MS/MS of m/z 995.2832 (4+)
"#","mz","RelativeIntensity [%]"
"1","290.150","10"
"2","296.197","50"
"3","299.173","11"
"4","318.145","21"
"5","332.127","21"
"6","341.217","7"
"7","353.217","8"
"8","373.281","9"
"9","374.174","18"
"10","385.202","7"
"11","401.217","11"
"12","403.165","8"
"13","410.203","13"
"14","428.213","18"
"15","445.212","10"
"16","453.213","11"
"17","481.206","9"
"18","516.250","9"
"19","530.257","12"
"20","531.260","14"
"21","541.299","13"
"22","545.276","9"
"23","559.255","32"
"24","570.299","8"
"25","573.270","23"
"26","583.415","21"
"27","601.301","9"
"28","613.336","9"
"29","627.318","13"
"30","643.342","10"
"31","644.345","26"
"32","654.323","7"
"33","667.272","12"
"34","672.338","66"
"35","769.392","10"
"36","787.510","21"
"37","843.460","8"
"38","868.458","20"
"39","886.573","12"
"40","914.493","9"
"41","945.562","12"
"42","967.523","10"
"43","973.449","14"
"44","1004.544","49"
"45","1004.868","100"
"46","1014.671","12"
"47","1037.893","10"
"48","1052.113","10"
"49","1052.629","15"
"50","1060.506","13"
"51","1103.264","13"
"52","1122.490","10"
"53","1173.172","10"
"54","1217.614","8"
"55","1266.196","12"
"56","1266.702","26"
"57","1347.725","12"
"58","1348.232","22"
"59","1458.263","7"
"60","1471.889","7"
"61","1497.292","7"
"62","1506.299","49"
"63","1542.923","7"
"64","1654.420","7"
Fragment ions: 373.28 (y(3)), 583.42 (y(5)), 787.51 (y(7)), 886.57 (y(8)), 1014.67 (y(9)), 1471.89 (y(13)), 1542.92 (y(14)), 945.56 (y(17)++), 1052.11 (y(19)++), 1173.17 (y(21)++), 1266.20 (y(23)++), 1347.73 (y(24)++), 1506.30 (y(27)++), 1004.54 (y(27)+++), 374.17 (b(3)), 445.21 (b(4)), 516.25 (b(5)), 573.27 (b(6)), 672.34 (b(7)), 769.39 (b(8)), 868.46 (b(9)), 967.52 (b(10)), 1497.29 (y(27)-H2O++), 654.32 (b(7)-H2O), 545.28 (a(6)), 644.35 (a(7)), 296.20 (internal-VPV), 299.17 (internal-AAGV), 318.15 (internal-PGY), 332.13 (internal-MEA), 353.22 (internal-GVPV), 401.22 (internal-VGFP), 403.17 (internal-MEAA), 481.21 (internal-PGYY), 613.34 (internal-PVVPGY), 667.27 (internal-PGYYGE), 1266.70 (y(23)++ iso1), 1348.23 (y(24)++ iso1)
Peptide: IMEAAGVPVVPGYYGENQNVSFLAEEAKKVGFPILIK
Estimated confidence: almost certain
Modifications: none | Chemical formula: C185H289N43O52S | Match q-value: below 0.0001 | Source protein: Methylcrotonoyl-coa carboxylase biotinylated subunitprotein-like protein (LtaPh_3136200, A0A640KPA4) | Precursor neutral mass: 3977.104 Da | Residues whose order the peaks leave open: I1-E3, P11-Y13, G15-E16, N17-Q18, N19-V20, S21-L23, E25-K28, G31-F32, P33-I34, L35-K37

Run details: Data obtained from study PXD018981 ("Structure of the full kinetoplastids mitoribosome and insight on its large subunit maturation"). The study covers Leishmania tarentolae and Trypanosoma cruzi cruzi. The proteins were cleaved with trypsin. MS instrument: Q Exactive | fragmentation: HCD.